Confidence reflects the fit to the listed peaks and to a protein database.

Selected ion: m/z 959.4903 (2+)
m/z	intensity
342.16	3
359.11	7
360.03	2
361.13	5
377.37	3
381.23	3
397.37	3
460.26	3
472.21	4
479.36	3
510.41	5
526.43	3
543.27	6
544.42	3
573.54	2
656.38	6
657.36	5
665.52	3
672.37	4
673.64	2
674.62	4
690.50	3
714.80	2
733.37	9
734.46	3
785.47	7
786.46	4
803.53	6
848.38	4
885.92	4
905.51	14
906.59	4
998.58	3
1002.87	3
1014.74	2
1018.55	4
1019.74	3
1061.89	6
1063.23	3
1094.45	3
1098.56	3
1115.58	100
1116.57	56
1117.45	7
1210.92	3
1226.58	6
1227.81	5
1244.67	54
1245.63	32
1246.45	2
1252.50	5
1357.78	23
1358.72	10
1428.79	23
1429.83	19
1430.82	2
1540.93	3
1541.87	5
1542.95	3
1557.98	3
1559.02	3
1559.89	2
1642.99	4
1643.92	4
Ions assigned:
- y3, 361.13
- b3, 377.37
- y4, 460.26
- b5-H2O, 543.27
- y5, 573.54
- b6-H2O, 656.38
- y6, 733.37
- y6 isotope, 734.46
- b7-H2O, 785.47
- b7, 803.53
- y7, 848.38
- y8, 905.51
- y8 isotope, 906.59
- y9, 1018.55
- y9 isotope, 1019.74
- y10-NH3, 1098.56
- y10, 1115.58
- y10 isotope, 1116.57
- y11-H2O, 1226.58
- y11, 1244.67
- y11 isotope, 1245.63
- y12, 1357.78
- y12 isotope, 1358.72
- y13, 1428.79
- y13 isotope, 1429.83
- b14-NH3, 1540.93
- y14, 1541.87
- y14 isotope, 1542.95
- b14, 1557.98
- b14 isotope, 1559.02
- y15, 1642.99
- y15 isotope, 1643.92
Top hit: FQTIAIEPLGDC[Carbamidomethyl]IVGRE
Match confidence: high
Mods: carbamidomethylation on C12 | Molecular formula: C84H136N22O27S | Mass error: -0.3 ppm | Matched intensity: 79% | Cleavages seen: 13 of 16 | Protein: SWI/SNF and RSC complexes subunit arp9 (arp9, Q9UTQ7) | Protein positions: 341-357 | Species: Schizosaccharomyces pombe | Observed mass: 1916.966 Da

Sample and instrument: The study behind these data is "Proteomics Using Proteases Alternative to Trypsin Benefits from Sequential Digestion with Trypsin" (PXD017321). organism=Schizosaccharomyces pombe OY26. Sample conditions: strain: oy26; material: whole cell lysate; extract: in-gel digest with GluC. The digest was prepared with Glu-C. Data were collected with CID fragmentation on LTQ Orbitrap Elite. MS2 resolution: low (0.5 m/z tolerance).